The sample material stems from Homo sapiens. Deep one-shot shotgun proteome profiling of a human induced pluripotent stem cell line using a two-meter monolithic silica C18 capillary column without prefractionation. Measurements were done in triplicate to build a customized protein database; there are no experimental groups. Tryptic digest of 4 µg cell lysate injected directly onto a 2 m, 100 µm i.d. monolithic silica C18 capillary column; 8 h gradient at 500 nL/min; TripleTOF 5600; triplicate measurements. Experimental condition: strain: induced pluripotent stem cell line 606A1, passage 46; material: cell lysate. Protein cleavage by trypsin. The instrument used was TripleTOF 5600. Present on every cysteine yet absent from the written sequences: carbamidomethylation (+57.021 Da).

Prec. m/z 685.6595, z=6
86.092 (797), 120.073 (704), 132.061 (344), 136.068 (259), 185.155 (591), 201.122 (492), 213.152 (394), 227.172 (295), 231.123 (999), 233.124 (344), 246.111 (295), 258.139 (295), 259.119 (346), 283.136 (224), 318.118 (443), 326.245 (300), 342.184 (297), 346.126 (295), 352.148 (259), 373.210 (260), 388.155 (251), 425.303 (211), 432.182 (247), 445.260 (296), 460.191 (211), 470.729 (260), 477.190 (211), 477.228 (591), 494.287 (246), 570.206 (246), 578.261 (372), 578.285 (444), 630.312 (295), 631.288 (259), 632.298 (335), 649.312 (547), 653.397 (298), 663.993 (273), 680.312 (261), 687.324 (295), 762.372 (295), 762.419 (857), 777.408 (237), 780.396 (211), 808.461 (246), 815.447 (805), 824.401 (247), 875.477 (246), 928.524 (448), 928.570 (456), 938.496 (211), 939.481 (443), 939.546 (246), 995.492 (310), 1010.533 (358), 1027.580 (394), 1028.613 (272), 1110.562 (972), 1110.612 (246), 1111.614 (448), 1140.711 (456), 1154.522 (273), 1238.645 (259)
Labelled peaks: 477.23 = y5, 649.31 = y7, 578.29 = y6, 632.30 = y7-NH3, 995.49 = b19^2, 663.99 = b19^3, 470.73 = b9^2, 1238.65 = y12, 824.40 = b16^2, 875.48 = y9
Plausible peptides: {"SNTTSKPSHLVDAHTAEVNCLSFNPYSEFILATGSADK": 0.60}
Neutral mass: 4107.913 Da